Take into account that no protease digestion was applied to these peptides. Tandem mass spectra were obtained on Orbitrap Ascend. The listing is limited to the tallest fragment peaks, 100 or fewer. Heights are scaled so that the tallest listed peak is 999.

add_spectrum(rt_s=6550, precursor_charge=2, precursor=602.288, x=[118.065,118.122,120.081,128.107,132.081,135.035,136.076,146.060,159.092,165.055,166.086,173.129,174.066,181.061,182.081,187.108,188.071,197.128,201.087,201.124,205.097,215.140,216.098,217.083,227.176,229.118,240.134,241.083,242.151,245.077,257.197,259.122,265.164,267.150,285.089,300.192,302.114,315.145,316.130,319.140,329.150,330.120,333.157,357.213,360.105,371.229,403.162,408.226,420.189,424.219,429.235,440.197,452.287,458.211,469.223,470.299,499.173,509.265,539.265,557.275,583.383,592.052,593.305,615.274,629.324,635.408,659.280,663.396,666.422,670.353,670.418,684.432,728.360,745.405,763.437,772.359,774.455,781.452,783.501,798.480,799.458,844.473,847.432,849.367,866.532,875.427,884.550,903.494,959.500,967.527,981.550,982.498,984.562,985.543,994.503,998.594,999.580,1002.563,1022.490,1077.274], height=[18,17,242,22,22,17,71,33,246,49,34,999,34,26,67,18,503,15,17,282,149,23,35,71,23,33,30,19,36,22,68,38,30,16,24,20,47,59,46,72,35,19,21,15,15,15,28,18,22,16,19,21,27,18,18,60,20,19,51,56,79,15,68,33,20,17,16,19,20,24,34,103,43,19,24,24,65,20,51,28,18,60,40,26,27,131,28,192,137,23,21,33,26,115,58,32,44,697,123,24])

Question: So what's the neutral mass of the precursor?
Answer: Neutral mass: 1202.561 Da; formula: (m/z − 1.00728) × 2.

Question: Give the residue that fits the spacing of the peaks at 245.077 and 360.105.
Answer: Peak-to-peak difference 115.028; matches aspartate (D), residue mass 115.027.

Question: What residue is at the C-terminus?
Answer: Tyrosine, i.e. Y.

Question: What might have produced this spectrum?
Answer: DEDVRIFFY
Confidence: near certain
Other candidates: none

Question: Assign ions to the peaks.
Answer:
182.08  y1
329.15  y2
745.41  y5
844.47  y6
959.50  y7
245.08  b2
360.11  b3
615.27  b5
728.36  b6
875.43  b7
1022.49  b8
458.21  y3-H2O
217.08  a2
847.43  a7
994.50  a8
120.08  F immonium
136.08  Y immonium
Looks chimeric with: TVVEKLLTNW, 2+, precursor 601.84. Ions: b2 201.12, y1 205.10, b3 300.19, y2 319.14, y3 420.19, b4 429.24, b6 670.42, y6 774.46, b7 783.50, b8 884.55, y7 903.49, b9 998.59, y8 1002.56